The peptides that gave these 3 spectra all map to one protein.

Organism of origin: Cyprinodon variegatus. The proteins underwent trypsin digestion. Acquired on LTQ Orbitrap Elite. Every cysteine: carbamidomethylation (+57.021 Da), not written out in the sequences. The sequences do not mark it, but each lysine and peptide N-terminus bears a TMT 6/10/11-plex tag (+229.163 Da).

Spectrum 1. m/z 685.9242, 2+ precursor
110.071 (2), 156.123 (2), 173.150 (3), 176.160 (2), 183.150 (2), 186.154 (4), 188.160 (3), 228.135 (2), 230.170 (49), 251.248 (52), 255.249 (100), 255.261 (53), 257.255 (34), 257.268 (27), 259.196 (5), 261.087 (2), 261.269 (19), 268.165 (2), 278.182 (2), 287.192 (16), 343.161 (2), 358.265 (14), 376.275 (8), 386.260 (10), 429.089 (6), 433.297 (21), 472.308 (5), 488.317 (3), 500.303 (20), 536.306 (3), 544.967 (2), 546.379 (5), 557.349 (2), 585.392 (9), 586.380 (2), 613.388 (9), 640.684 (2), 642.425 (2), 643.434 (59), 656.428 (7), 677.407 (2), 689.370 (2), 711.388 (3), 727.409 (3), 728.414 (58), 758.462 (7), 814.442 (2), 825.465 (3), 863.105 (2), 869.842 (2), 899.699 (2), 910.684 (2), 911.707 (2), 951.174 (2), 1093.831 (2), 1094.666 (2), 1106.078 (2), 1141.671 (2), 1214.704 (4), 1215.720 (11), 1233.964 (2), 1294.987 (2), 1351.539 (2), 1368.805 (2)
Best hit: GVNLDPLGK - 0.99
Peak labels:
| m/z | ion |
|---|---|
| 230.170 | intact tag |
| 259.196 | a1 |
| 268.165 | PLG internal |
| 287.192 | b1 |
| 343.161 | NLD internal |
| 358.265 | a2 |
| 376.275 | y1 |
| 386.260 | b2 |
| 433.297 | y2 |
| 472.308 | a3 |
| 500.303 | b3 |
| 546.379 | y3 |
| 585.392 | a4 |
| 613.388 | b4 |
| 643.434 | y4 |
| 677.407 | prec-NH3++ |
| 711.388 | b5-NH3 |
| 728.414 | b5 |
| 758.462 | y5 |
| 825.465 | b6 |

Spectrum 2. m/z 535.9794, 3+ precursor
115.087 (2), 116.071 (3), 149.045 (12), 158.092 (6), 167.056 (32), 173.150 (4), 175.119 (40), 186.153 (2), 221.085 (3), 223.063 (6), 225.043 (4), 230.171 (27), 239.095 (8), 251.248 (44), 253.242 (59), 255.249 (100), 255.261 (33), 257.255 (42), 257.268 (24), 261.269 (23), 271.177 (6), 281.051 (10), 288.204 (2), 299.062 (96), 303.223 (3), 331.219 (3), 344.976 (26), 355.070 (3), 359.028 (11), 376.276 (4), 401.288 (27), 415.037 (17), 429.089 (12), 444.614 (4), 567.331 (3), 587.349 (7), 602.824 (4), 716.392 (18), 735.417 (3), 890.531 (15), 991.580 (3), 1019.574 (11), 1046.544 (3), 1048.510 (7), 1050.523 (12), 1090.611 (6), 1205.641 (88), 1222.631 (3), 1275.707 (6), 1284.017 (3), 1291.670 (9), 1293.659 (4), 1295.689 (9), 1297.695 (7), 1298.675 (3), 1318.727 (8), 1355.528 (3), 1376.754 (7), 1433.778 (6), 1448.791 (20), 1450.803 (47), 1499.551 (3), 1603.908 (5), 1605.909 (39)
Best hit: TSKDEADILR - 0.99
Peak labels:
| m/z | ion |
|---|---|
| 158.092 | y1-NH3 |
| 175.119 | y1 |
| 230.171 | intact tag |
| 271.177 | y2-NH3 |
| 288.204 | y2 |
| 303.223 | a1 |
| 331.219 | b1 |
| 401.288 | y3 |
| 587.349 | y5 |
| 716.392 | y6 |
| 890.531 | b4 |
| 991.580 | a5 |
| 1019.574 | b5 |
| 1090.611 | b6 |
| 1205.641 | b7 |
| 1275.707 | y9 |
| 1318.727 | b8 |
| 1605.909 | prec |

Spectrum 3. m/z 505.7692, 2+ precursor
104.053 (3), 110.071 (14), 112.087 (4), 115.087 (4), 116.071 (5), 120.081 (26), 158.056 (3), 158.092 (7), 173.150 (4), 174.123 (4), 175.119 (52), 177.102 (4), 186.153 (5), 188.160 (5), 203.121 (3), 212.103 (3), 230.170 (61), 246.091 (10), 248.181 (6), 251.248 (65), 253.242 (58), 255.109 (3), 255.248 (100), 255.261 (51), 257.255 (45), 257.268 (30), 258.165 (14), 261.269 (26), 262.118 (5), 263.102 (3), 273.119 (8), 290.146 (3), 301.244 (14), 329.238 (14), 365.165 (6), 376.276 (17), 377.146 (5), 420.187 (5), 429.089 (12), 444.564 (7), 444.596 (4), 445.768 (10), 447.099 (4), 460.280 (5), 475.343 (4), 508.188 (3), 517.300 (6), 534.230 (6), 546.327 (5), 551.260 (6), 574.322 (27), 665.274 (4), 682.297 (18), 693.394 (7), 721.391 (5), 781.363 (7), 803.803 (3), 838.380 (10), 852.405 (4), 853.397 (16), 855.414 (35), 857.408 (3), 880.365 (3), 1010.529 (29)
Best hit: VMGGFDR - 0.99
Peak labels:
| m/z | ion |
|---|---|
| 104.053 | M immonium |
| 112.087 | R-NH3 immonium |
| 120.081 | F immonium |
| 158.092 | y1-NH3 |
| 175.119 | y1 |
| 230.170 | intact tag |
| 246.091 | MGG internal |
| 262.118 | GGF internal |
| 273.119 | y2-NH3 |
| 290.146 | y2 |
| 301.244 | a1 |
| 329.238 | b1 |
| 377.146 | GGFD internal |
| 420.187 | y3-NH3 |
| 460.280 | b2 |
| 517.300 | b3 |
| 534.230 | y5-NH3 |
| 546.327 | a4 |
| 551.260 | y5 |
| 574.322 | b4 |
| 665.274 | y6-NH3 |
| 682.297 | y6 |
| 693.394 | a5 |
| 721.391 | b5 |
| 1010.529 | prec |

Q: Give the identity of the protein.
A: NOP2 nucleolar protein homolog (yeast) (A0A3Q2DKW4).

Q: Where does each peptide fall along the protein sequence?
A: GVNLDPLGK (354-362), VMGGFDR (472-478), TSKDEADILR (499-508).

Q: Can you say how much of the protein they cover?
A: covered=26; length=766 residues; coverage=3%